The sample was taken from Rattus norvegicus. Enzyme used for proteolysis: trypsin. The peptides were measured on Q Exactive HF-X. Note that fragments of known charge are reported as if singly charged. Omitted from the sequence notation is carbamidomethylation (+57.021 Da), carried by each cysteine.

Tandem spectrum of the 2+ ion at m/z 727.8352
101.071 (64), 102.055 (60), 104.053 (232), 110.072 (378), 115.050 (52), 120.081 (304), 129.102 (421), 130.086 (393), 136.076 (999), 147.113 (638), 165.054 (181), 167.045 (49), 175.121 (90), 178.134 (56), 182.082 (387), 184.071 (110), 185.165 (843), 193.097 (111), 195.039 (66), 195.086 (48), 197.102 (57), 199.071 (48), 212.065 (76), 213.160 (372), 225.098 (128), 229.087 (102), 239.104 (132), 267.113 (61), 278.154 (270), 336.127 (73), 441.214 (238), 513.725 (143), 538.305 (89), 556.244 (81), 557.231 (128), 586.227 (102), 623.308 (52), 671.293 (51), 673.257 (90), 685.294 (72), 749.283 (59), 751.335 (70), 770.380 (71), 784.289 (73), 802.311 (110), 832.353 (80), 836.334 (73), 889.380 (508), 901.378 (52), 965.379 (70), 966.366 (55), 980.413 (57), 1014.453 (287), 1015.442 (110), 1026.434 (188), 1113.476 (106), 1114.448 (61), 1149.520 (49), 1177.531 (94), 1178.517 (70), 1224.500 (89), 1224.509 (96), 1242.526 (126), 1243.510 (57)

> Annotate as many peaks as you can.
136.076: imm. Y, 185.165: a2, 147.113: y1, 889.380: y7, 129.102: y1-H2O, 130.086: y1-NH3, 110.072: imm. H, 213.160: b2, 120.081: imm. F, 1014.453: b9, 278.154: y2, 441.214: y3, 104.053: imm. M, 1026.434: y8, 513.725: y8²⁺, 225.098: int SH, 557.231: y9²⁺, 1242.526: y10, 1113.476: y9, 1177.531: b10, 1224.500: y10-H2O, 556.244: y4, 832.353: y6, 685.294: y5, 770.380: b7, 102.055: imm. E, 197.102: int SH-CO, 623.308: b6, 671.293: y11²⁺, 1149.520: a10, 195.086: int HG

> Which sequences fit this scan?
LVESHGFEDYMK (confidence 0.99)

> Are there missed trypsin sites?
No site was missed.

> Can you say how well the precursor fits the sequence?
The m/z should be 727.8347 in theory, so the error is +0.7 ppm.

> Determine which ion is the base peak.
m/z 136.076 is labelled imm. Y, which refers to the immonium ion of tyrosine.

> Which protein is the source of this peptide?
Fatty acid-binding protein 5 (Fabp5, P55053), residues 13 to 24.